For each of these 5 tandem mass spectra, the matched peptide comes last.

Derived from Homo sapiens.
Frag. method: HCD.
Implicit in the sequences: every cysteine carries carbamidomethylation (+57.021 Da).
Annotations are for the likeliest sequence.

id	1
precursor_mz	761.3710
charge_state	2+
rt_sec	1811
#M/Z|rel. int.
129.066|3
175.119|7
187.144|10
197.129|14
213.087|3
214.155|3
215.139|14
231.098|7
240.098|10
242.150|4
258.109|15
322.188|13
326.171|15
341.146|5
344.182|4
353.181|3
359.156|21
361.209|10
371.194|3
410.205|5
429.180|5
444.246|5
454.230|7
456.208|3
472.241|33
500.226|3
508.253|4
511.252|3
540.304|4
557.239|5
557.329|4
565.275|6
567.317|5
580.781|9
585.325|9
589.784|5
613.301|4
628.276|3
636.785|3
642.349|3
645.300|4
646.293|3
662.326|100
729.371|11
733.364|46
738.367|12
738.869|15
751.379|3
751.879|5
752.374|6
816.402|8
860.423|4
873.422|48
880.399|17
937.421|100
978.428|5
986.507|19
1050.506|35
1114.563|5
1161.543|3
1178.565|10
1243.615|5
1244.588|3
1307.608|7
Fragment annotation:
ion	m/z
y1 +R	175.119
y2 +F	322.188
y4 +GE	508.253
y5 +G	565.275
y6 +P	662.326
y7 +A	733.364
y8 +M[Oxidation]	880.399
y9 +G	937.421
y10 +L	1050.506
y11 +Q	1178.565
y11++	589.784
y12 +E	1307.608
b2 +IT	215.139
b3 +E	344.182
b4 +Q	472.241
b5 +L	585.325
b6 +G	642.349
b8 +M[Oxidation]A	860.423
y6-NH3	645.300
y8-CH4SO	816.402
y9-CH4SO	873.422
y10-CH4SO	986.507
y11-CH4SO	1114.563
y11-NH3	1161.543
y11-H2O++	580.781
y12-CH4SO	1243.615
b2-H2O	197.129
b3-H2O	326.171
b4-H2O	454.230
b5-H2O	567.317
a2	187.144
a4	444.246
a5	557.329
precursor-CH4SO++	729.371
precursor-H2O++	752.374
internal TE-H2O	213.087
internal QL-CO	214.155
internal TE	231.098
internal EQ-H2O	240.098
internal QL	242.150
internal EQ	258.109
internal PGGE	341.146
internal EQL-H2O	353.181
internal TEQ	359.156
internal EQL	371.194
ID: ITEQLGM[Oxidation]APGGEFR 99%
Modifications: oxidation on M7; Chemical formula: C65H104N18O22S; Matched intensity: 87%; Bond coverage: 11 of 13; Species: Homo sapiens; Precursor neutral mass: 1520.727 Da

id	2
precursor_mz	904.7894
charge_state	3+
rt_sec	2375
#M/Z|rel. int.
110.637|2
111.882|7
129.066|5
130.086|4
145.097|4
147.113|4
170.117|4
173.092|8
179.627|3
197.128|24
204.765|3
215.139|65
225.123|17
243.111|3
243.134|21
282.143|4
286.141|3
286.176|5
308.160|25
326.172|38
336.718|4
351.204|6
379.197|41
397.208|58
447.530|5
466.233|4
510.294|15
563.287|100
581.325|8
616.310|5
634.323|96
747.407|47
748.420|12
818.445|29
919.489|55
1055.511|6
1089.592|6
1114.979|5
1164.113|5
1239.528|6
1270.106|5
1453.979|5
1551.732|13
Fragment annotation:
ion	m/z
y1 +K	147.113
y3 +TM	379.197
y4 +S	466.233
y5 +P	563.287
y5++	282.143
y6 +A	634.323
y7 +L	747.407
y8 +A	818.445
y9 +T	919.489
y1-NH3	130.086
y6-H2O	616.310
internal TA-CO	145.097
internal TA	173.092
internal IT-H2O	197.128
internal IT	215.139
internal EI-H2O	225.123
internal EI	243.134
internal PST	286.141
internal ITA	286.176
ID: GTTMYPGIADRMQKEITALAPSTMK at M+1 85%; alternatively GTTMYPGIADRMQ[Deamidated]KEITALAPSTMK 5%
Modifications: none; Chemical formula: C116H195N31O37S3; Matched intensity: 68%; Bond coverage: 8 of 24; Precursor neutral mass: 2711.346 Da (M+1 peak)

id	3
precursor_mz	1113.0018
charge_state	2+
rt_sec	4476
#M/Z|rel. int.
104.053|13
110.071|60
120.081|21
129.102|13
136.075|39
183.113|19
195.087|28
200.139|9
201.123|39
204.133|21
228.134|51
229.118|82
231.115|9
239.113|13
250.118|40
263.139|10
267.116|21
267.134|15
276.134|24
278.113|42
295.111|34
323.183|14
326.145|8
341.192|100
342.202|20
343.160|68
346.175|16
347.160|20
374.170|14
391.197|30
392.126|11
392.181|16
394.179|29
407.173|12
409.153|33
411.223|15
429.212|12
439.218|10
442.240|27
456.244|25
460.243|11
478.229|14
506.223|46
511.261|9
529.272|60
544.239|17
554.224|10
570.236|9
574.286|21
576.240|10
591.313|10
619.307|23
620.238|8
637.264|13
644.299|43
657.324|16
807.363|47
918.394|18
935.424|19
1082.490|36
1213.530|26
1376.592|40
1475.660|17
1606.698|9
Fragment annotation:
ion	m/z
y2 +GK	204.133
y3 +H	341.192
y4 +T	442.240
y5 +S	529.272
y6 +D	644.299
y7 +Y	807.363
y8 +Q	935.424
y9 +F	1082.490
y10 +M	1213.530
y11 +Y	1376.592
y12 +V	1475.660
y13 +M	1606.698
b2 +ID	229.118
b3 +L	342.202
b4 +N	456.244
b5 +Y	619.307
y1-H2O	129.102
y3-H2O	323.183
y5-H2O	511.261
y8-NH3	918.394
b4-NH3	439.218
a2	201.123
a5	591.313
internal HG	195.087
internal LN-CO	200.139
internal LN	228.134
internal MV	231.115
internal TH	239.113
internal NY-CO	250.118
internal VY	263.139
internal YM-CO	267.116
internal FQ	276.134
internal NY	278.113
internal YM	295.111
internal STH	326.145
internal DLN	343.160
internal LNY	391.197
internal YMV	394.179
internal MFQ	407.173
internal NYM	409.153
internal DLNY	506.223
internal FQYD	554.224
internal YMFQ	570.236
imm. M	104.053
imm. H	110.071
imm. F	120.081
imm. Y	136.075
ID: IDLNYMVYMFQYDSTHGK 99%
Modifications: none; Chemical formula: C101H145N23O30S2; Matched intensity: 85%; Bond coverage: 15 of 17; Species: Homo sapiens; Precursor neutral mass: 2223.989 Da

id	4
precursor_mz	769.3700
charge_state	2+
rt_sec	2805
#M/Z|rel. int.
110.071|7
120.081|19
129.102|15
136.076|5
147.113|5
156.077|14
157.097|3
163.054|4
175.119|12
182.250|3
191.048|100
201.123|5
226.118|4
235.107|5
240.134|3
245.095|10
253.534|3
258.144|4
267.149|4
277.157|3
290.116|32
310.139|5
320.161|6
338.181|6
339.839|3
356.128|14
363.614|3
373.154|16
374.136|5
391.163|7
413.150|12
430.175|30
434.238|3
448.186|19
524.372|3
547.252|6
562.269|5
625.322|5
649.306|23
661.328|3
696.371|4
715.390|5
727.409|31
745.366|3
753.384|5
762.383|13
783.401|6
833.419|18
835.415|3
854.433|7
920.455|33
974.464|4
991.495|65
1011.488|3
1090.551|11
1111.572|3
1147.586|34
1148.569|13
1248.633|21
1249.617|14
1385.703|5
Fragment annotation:
ion	m/z
y1 +H	156.077
y4 +SRY	562.269
y5 +S	649.306
y6 +L	762.383
y7 +A	833.419
y8 +S	920.455
y9 +A	991.495
y10 +V	1090.551
y11 +G	1147.586
y12 +T	1248.633
b1 +[Carbamyl]-M[Oxidation]	191.048
b2 +V	290.116
b3 +T	391.163
b4 +G	448.186
b5 +V	547.252
y6-NH3	745.366
y9-NH3	974.464
b2-CH4SO	226.118
b3-H2O	373.154
b4-H2O	430.175
a1	163.054
internal GV-CO	129.102
internal GV	157.097
internal VT	201.123
internal VTG-H2O	240.134
internal VTG	258.144
imm. H	110.071
imm. Y	136.076
ID: [Carbamyl]-M[Oxidation]VTGVASALSSRYH 90%
Modifications: carbamylation on the N-terminus and oxidation on M1; Chemical formula: C64H104N20O22S; Matched intensity: 68%; Bond coverage: 11 of 13; Species: Homo sapiens; Precursor neutral mass: 1536.725 Da

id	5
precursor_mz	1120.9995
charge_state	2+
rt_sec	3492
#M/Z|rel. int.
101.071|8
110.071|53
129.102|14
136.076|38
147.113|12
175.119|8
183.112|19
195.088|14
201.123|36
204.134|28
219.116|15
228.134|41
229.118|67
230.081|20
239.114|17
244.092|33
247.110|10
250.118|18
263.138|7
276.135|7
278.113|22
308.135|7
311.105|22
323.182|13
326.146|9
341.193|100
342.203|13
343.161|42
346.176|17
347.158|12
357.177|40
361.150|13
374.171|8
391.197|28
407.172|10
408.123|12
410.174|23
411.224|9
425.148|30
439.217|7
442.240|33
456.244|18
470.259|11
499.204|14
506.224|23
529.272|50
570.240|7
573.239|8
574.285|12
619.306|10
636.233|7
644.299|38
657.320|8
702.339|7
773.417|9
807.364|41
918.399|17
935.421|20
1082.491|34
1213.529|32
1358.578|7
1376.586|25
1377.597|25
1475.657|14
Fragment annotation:
ion	m/z
y1 +K	147.113
y2 +G	204.134
y3 +H	341.193
y4 +T	442.240
y5 +S	529.272
y6 +D	644.299
y7 +Y	807.364
y8 +Q	935.421
y9 +F	1082.491
y10 +M	1213.529
y11 +Y	1376.586
y12 +V	1475.657
b2 +ID	229.118
b3 +L	342.203
b4 +N	456.244
b5 +Y	619.306
y1-H2O	129.102
y3-H2O	323.182
y8-NH3	918.399
y11-H2O	1358.578
b4-NH3	439.217
a2	201.123
internal HG	195.088
internal M[Oxidation]V-CO	219.116
internal LN	228.134
internal TH	239.114
internal M[Oxidation]V	247.110
internal NY-CO	250.118
internal VY	263.138
internal FQ	276.135
internal NY	278.113
internal STH-H2O	308.135
internal YM[Oxidation]	311.105
internal STH	326.146
internal DLN	343.161
internal LNY	391.197
internal MFQ	407.172
internal YM[Oxidation]V	410.174
internal NYM[Oxidation]	425.148
internal DLNY	506.224
internal YMFQ	570.240
internal YM[Oxidation]VY	573.239
imm. Q	101.071
imm. H	110.071
imm. Y	136.076
y11 iso1	1377.597
ID: IDLNYM[Oxidation]VYMFQYDSTHGK 99%
Modifications: oxidation on M6; Chemical formula: C101H145N23O31S2; Matched intensity: 81%; Bond coverage: 16 of 17; Species: Homo sapiens; Precursor neutral mass: 2239.984 Da